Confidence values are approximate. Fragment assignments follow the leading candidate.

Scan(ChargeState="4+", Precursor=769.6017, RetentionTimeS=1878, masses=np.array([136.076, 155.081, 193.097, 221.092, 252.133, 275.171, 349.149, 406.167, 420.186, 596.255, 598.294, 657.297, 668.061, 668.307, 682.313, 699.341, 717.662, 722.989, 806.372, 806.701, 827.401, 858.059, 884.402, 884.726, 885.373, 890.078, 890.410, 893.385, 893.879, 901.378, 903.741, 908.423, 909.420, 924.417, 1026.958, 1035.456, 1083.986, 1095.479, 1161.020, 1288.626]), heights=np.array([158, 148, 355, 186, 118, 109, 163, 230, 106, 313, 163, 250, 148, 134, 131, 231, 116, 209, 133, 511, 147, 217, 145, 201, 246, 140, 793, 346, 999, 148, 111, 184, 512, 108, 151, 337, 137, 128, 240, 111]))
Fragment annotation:
136.08	imm Y
155.08	internal-GP
193.10	a2
221.09	b2
252.13	internal-GPP
275.17	y3
349.15	b3
406.17	b4
598.29	y6
657.30	b7
682.31	y7-NH3
699.34	y7
827.40	y9
890.41	b10-H2O
893.39	y19-H2O²⁺
893.88	y19-NH3²⁺
908.42	b10
924.42	y10-NH3
1026.96	y22-H2O²⁺
1095.48	y12-NH3
Assignment: GYQGPPGPPGPPGIPGNHGNN[Deamidated]GNNGATGHEGAK (40%); else GYQGPPGPPGPPGIPGNHGNNGNN[Deamidated]GATGHEGAK (20%); else GYQGPPGPPGPPGIPGN[Deamidated]HGNNGNNGATGHEGAK (10%); else GYQGPPGPPGPPGIPGNHGN[Deamidated]NGNNGATGHEGAK (5%); else something else (25%)
Observed mass: 3074.378 Da

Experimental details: Organism of origin: Homo sapiens. Digestion enzyme: trypsin. Dissociation method: HCD.